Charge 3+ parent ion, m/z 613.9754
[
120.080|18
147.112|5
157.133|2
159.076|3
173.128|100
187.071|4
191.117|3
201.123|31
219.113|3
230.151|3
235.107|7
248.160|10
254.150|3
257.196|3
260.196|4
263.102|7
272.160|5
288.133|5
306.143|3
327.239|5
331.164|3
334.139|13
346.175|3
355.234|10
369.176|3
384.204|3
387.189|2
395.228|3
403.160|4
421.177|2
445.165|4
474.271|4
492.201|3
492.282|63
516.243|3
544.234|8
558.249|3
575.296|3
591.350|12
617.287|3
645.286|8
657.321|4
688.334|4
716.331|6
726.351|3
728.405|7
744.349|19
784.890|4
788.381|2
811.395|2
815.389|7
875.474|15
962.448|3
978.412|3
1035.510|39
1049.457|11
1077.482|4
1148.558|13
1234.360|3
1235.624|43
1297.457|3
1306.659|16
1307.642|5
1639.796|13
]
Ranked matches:
1) SLADFASLC[+57.0215]FHVPFTK - almost certain, 99%
Mods: carbamidomethylation on C9
Formula: C86H126N20O23S
Calculated monoisotopic mass: 1838.9025 Da
Bond coverage: 13 of 15
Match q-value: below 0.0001
Residues the ladder does not order: S1-L2, S7-L8
Peak labels:
[
120.080|18 <immonium F>
147.112|5 <y_1>
157.133|2 <none>
159.076|3 <internal-AS>
173.128|100 <a_2>
187.071|4 <internal-AD>
191.117|3 <internal-FA-CO>
201.123|31 <b_2>
219.113|3 <internal-FA>
230.151|3 <y_2-H2O>
235.107|7 <internal-DF-CO>
248.160|10 <y_2>
254.150|3 <b_3-H2O>
257.196|3 <none>
260.196|4 <none>
263.102|7 <internal-DF>
272.160|5 <b_3>
288.133|5 <internal-FAS-H2O>
306.143|3 <internal-FAS>
327.239|5 <none>
331.164|3 <none>
334.139|13 <internal-ADF>
346.175|3 <internal-PFT>
355.234|10 <none>
369.176|3 <b_4-H2O>
384.204|3 <internal-FHV>
387.189|2 <b_4>
395.228|3 <y_3>
403.160|4 <none>
421.177|2 <none>
445.165|4 <internal-C[+57.0215]FH>
474.271|4 <y_4-H2O>
492.201|3 <none>
492.282|63 <y_4>
516.243|3 <b_5-H2O>
544.234|8 <internal-C[+57.0215]FHV>
558.249|3 <internal-LC[+57.0215]FH>
575.296|3 <none>
591.350|12 <y_5>
617.287|3 <none>
645.286|8 <none>
657.321|4 <none>
688.334|4 <none>
716.331|6 <none>
726.351|3 <none>
728.405|7 <y_6>
744.349|19 <none>
784.890|4 <y_13 2+>
788.381|2 <none>
811.395|2 <y_14-H2O 2+>
815.389|7 <none>
875.474|15 <y_7>
962.448|3 <none>
978.412|3 <none>
1035.510|39 <y_8>
1049.457|11 <none>
1077.482|4 <none>
1148.558|13 <none>
1234.360|3 <none>
1235.624|43 <y_10>
1297.457|3 <none>
1306.659|16 <y_11>
1307.642|5 <none>
1639.796|13 <y_14>
]

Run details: Source organism: Staphylococcus aureus. The proteins were cleaved with trypsin. Acquired on Orbitrap Fusion Lumos.